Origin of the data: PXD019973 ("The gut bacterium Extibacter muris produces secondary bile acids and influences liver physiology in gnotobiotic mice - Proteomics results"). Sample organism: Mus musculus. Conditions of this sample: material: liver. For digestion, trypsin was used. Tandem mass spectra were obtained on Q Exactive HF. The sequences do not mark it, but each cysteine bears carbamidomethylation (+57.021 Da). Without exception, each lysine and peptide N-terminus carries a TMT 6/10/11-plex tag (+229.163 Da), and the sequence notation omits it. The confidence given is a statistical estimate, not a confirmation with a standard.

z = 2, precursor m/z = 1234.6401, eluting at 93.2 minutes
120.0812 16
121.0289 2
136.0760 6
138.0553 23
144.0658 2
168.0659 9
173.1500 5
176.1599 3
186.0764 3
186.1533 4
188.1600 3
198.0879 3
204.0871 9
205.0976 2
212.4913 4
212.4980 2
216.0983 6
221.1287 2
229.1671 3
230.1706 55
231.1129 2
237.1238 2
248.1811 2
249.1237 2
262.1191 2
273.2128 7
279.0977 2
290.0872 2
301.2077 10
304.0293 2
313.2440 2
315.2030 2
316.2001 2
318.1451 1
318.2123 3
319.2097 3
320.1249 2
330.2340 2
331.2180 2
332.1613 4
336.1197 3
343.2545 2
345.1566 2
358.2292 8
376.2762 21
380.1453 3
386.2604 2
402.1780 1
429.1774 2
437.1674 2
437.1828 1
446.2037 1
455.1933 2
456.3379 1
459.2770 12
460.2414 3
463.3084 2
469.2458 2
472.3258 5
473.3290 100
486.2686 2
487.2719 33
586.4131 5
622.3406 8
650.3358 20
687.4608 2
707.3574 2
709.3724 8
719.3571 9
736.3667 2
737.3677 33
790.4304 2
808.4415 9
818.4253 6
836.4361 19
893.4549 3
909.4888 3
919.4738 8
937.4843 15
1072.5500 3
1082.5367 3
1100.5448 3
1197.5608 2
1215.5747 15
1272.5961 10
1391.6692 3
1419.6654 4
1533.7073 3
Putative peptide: AGEYSVTYDGFNTFTIPK (0.99)
Molecular formula: C109[13C]8H172N22[15N]2O34
Theoretical neutral mass: 2467.2677 Da
Order not shown by the fragments: T13-F14
Peak assignments: [(120.0812, "imm F"), (136.0760, "imm Y"), (198.0879, "int. NT-H2O"), (205.0976, "int. GF"), (216.0983, "int. NT"), (221.1287, "int. TF-CO"), (230.1706, "cleaved tag"), (231.1129, "int. TF-H2O"), (249.1237, "int. TF"), (262.1191, "int. FN"), (273.2128, "a1"), (279.0977, "int. YD"), (301.2077, "b1"), (320.1249, "int. DGF"), (330.2340, "a2"), (336.1197, "int. YDG"), (358.2292, "b2"), (376.2762, "y1"), (380.1453, "int. EYS"), (437.1674, "int. GEYS"), (459.2770, "a3"), (473.3290, "y2"), (487.2719, "b3"), (586.4131, "y3"), (622.3406, "a4"), (650.3358, "b4"), (687.4608, "y4"), (709.3724, "a5"), (719.3571, "b5-H2O"), (737.3677, "b5"), (808.4415, "a6"), (818.4253, "b6-H2O"), (836.4361, "b6"), (909.4888, "a7"), (919.4738, "b7-H2O"), (937.4843, "b7"), (1072.5500, "a8"), (1082.5367, "b8-H2O"), (1100.5448, "b8"), (1197.5608, "b9-H2O"), (1215.5747, "b9"), (1272.5961, "b10"), (1391.6692, "a11"), (1419.6654, "b11"), (1533.7073, "b12")]